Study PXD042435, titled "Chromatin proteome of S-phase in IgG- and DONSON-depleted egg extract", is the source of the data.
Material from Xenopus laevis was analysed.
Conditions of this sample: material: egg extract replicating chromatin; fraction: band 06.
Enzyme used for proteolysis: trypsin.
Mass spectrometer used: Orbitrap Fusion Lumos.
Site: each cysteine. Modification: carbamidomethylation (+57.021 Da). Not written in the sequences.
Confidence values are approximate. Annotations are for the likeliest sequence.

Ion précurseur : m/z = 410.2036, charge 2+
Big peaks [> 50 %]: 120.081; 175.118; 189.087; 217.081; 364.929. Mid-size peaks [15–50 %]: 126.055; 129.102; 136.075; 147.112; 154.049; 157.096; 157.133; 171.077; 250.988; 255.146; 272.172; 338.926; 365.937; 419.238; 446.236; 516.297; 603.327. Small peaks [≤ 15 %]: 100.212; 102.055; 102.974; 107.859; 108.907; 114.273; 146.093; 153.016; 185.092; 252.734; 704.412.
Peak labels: 102.055 (E immonium), 120.081 (F immonium), 157.096 (internal SP-CO), 175.118 (y1+), 185.092 (internal SP), 189.087 (a2+), 217.081 (b2+), 255.146 (y2-NH3+), 272.172 (y2+), 419.238 (y3+), 516.297 (y4+), 603.327 (y5+)
Possible sequences:
#1 SESPFPR [98%]
Mods: none; Calculated monoisotopic mass: 818.3923 Da; Mass error: +0.5 ppm; Matched intensity: 52%; Bond coverage: 5 of 6; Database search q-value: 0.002; Observed mass: 818.393 Da; Residues the ladder does not order: S1-E2